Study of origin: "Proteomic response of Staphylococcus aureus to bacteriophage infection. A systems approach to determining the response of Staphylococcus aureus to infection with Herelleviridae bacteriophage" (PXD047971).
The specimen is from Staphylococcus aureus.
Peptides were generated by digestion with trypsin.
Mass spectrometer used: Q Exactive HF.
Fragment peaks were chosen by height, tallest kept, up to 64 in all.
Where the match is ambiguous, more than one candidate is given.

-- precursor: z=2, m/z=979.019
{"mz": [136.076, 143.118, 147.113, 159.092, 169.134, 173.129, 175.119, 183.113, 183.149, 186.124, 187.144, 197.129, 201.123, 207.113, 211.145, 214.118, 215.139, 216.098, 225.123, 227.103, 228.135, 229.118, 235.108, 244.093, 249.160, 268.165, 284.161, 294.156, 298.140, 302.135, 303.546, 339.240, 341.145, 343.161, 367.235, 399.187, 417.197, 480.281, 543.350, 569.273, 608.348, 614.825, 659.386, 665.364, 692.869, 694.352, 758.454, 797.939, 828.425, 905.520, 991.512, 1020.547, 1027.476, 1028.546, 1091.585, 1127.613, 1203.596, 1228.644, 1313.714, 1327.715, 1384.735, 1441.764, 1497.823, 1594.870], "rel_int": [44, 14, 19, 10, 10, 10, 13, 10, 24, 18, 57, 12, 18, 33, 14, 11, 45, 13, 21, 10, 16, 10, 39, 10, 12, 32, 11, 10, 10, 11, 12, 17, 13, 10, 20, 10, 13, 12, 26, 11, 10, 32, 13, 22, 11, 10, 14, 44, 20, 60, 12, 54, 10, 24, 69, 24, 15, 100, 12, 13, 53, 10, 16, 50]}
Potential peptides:
* TISDVQSVVSLYGQSFVK: secure
Mods: none
Molecular formula: C88H141N21O29
Cleavages seen: 11 of 17
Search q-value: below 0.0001
Neutral mass: 1956.023 Da
Residues whose order the peaks leave open: T1-I2, S3-D4, S7-V8, S10-L11, S15-V17
Assignments: 136.076 is immonium Y | 147.113 is y1 | 187.144 is a2 | 197.129 is b2-H2O | 215.139 is b2 | 284.161 is b3-H2O | 302.135 is int SDV | 343.161 is int DVQ | 399.187 is b4-H2O | 417.197 is b4 | 480.281 is y4 | 608.348 is y5 | 665.364 is y6 | 828.425 is y7 | 1028.546 is y9 | 1127.613 is y10 | 1313.714 is y12 | 1441.764 is y13